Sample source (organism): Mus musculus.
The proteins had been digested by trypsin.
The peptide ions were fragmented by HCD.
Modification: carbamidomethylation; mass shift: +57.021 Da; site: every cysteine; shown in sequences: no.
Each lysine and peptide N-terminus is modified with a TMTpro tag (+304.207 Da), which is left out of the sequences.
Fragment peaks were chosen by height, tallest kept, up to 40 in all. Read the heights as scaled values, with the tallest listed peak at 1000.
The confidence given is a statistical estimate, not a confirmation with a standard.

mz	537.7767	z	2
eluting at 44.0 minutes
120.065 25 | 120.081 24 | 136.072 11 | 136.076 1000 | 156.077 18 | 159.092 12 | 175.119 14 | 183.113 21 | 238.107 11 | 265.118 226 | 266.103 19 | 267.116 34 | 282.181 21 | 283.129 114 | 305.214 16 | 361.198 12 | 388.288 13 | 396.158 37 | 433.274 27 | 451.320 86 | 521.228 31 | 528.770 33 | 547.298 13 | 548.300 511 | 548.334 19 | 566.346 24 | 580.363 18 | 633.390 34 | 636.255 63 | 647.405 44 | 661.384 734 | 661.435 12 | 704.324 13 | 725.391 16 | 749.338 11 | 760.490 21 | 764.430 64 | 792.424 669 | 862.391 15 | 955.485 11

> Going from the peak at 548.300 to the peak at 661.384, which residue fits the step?
The two peaks differ by 113.084; this matches leucine or isoleucine (L/I), residue mass 113.084.

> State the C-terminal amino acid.
T = threonine.

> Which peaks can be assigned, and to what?
120.065 y1; 136.076 imm(Y); 265.118 y2-H2O; 283.129 y2; 305.214 whole tag; 396.158 y3-H2O; 433.274 b2; 528.770 precursor-H2O++; 548.300 b3; 633.390 a4; 661.384 b4; 764.430 a5; 792.424 b5; 955.485 b6

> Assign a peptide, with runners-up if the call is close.
GADIMYT (prob. 95%)

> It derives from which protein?
ADP/ATP translocase 1 (Slc25a4, P48962), residues 246 to 252.